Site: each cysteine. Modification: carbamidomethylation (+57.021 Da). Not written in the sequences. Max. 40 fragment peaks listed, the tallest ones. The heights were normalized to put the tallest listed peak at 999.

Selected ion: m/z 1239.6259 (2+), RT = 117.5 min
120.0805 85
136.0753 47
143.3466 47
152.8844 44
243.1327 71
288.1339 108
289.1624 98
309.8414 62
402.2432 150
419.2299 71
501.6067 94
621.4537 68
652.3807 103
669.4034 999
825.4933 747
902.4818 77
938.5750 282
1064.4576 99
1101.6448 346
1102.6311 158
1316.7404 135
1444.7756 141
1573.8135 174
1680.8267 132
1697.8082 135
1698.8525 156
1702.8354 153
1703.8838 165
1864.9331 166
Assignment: ALLEGEYEEEDVYIGVPAVINR (prob. 90%)
Molecular formula: C111H172N26O38
Calculated mass: 2477.2326 Da
Mass error: +1.9 ppm
Share of listed intensity explained: 65%
Bonds covered: 9 of 21
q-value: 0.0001
Protein: L-lactate dehydrogenase (lctE_2, A0A380EE47)
Protein positions: 196-217
Species: Staphylococcus aureus
Measured neutral mass: 2477.237 Da
Peptide ends: one end was not made by the enzyme
Order not shown by the fragments: A1-Y7, E10-V12, G15-V16, P17-V19, N21-R22
Ions assigned:
120.0805 85 unassigned
136.0753 47 immonium Y
143.3466 47 unassigned
152.8844 44 unassigned
243.1327 71 internal-LE
288.1339 108 unassigned
289.1624 98 y2
309.8414 62 unassigned
402.2432 150 y3
419.2299 71 unassigned
501.6067 94 unassigned
621.4537 68 unassigned
652.3807 103 y6-NH3
669.4034 999 y6
825.4933 747 y8
902.4818 77 unassigned
938.5750 282 y9
1064.4576 99 unassigned
1101.6448 346 y10
1102.6311 158 unassigned
1316.7404 135 unassigned
1444.7756 141 y13
1573.8135 174 y14
1680.8267 132 unassigned
1697.8082 135 unassigned
1698.8525 156 unassigned
1702.8354 153 y15
1703.8838 165 unassigned
1864.9331 166 unassigned

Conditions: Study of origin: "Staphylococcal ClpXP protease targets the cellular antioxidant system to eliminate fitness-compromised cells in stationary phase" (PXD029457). Organism(s): Staphylococcus aureus. The peptides come from proteins digested with trypsin. Instrument | Orbitrap Fusion Lumos.